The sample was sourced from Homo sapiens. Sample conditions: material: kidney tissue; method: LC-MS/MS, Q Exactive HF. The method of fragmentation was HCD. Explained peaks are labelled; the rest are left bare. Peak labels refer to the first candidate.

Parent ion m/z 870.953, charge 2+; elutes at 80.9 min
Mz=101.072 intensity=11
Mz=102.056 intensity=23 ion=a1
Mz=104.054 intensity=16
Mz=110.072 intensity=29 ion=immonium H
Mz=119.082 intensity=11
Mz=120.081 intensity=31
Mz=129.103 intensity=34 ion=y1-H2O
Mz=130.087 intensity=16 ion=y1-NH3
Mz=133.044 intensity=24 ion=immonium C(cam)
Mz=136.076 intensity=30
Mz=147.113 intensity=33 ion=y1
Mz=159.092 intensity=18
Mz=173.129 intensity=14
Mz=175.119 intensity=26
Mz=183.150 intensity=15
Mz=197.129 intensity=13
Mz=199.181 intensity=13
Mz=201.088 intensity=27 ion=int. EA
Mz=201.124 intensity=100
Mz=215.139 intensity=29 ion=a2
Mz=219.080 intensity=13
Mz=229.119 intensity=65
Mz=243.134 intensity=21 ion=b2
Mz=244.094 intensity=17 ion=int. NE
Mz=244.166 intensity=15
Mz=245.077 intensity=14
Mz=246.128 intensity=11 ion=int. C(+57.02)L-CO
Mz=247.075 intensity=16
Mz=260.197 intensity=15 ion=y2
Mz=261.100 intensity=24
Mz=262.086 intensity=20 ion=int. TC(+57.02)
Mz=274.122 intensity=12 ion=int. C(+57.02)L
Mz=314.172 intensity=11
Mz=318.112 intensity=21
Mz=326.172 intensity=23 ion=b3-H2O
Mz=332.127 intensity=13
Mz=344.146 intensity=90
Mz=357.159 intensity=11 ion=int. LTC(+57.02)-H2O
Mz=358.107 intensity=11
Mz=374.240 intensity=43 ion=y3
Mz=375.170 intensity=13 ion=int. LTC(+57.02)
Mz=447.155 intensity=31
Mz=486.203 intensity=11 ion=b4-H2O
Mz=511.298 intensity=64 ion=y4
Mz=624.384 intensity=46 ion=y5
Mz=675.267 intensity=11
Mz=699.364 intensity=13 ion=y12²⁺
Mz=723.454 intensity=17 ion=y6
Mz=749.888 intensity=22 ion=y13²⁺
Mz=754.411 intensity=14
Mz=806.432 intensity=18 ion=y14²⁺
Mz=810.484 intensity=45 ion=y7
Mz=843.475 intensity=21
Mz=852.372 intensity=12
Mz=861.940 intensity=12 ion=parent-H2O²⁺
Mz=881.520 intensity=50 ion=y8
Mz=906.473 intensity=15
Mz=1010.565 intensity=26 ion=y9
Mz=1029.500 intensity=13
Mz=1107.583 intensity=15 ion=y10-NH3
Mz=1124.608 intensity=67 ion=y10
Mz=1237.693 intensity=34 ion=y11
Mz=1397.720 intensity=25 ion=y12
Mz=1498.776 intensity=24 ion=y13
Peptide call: ELTC(+57.02)LNEASVLHNLK
Estimated probability: 0.99
Other contenders: none in contention
PTMs: carbamidomethylation on C4
Elemental formula: C74H125N21O25S
Observed mass: 1739.891 Da